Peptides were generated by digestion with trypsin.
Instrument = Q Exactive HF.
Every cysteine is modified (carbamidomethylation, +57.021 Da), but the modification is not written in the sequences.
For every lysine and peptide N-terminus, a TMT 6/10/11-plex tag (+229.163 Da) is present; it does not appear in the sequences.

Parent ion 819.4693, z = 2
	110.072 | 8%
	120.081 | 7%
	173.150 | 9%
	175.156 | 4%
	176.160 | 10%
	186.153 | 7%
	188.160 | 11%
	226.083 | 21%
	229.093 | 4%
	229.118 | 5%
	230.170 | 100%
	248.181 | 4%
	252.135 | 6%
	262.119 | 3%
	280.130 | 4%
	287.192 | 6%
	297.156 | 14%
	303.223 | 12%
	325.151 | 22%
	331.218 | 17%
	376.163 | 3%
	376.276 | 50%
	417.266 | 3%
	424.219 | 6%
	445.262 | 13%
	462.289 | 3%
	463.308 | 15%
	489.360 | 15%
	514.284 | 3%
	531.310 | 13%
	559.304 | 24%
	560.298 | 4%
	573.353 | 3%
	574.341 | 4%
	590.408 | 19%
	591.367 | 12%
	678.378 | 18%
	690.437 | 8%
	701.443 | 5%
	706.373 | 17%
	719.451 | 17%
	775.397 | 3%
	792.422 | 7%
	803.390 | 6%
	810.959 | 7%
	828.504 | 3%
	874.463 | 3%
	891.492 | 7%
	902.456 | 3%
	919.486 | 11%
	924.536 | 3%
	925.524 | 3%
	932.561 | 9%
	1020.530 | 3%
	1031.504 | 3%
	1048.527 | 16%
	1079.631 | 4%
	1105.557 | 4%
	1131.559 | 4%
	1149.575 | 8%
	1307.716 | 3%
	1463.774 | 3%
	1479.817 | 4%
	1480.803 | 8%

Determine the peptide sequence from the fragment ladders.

The precursor's neutral mass is 1636.924 Da, given m/z 819.4693 and charge 2+.

y ions, from the C-terminus, starting at water plus a proton (19.018):
y1 376.276: +357.258 = K(+229.16)
y2 489.360: +113.084 = L/I
y3 590.408: +101.048 = T
y4 719.451: +129.043 = E
y6 932.561: +213.110 = possibly G + R, or N + V
y7 1079.631: +147.070 = F
y9 1307.716: +228.085 = possibly M + P, or N + N
Step from the last y ion to MH+: 330.22 = T with the terminal +229.16

In the b series, reading runs from the N-terminus and begins at a proton (1.007):
b1 331.218: +330.211 = T with the terminal +229.16
b2 445.262: +114.044 = N
b3 559.304: +114.042 = N
b4 706.373: +147.069 = F
b6 919.486: +213.113 = possibly G + R, or N + V
b7 1048.527: +129.041 = E
b8 1149.575: +101.048 = T
From the last b ion to the whole peptide (MH+, less water): 470.35 = possibly K(+229.16) + L/I

That gives TNNF{213.113}ETLK; these steps do not settle the rest. Leu and Ile weigh the same, so both are written L.

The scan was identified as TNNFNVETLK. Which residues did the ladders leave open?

213.113: NV, 213.111 by calculation
Total: 1636.919 Da calculated, 1636.924 Da from the precursor.

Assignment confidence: 0.99
Peaks accounted for:
F immonium: 120.081
internal-NN: 229.093
internal-VE: 229.118
intact tag: 230.170
internal-NF: 262.119
a1: 303.223
b1: 331.218
internal-NNF: 376.163
y1: 376.276
a2: 417.266
b2: 445.262
y2: 489.360
a3: 531.310
b3: 559.304
y3: 590.408
a4: 678.378
y4-H2O: 701.443
b4: 706.373
y4: 719.451
b5-NH3: 803.390
prec-NH3++: 810.959
a6: 891.492
b6-NH3: 902.456
b6: 919.486
y6: 932.561
a7: 1020.530
b7-NH3: 1031.504
b7: 1048.527
y7: 1079.631
b8-H2O: 1131.559
b8: 1149.575
y9: 1307.716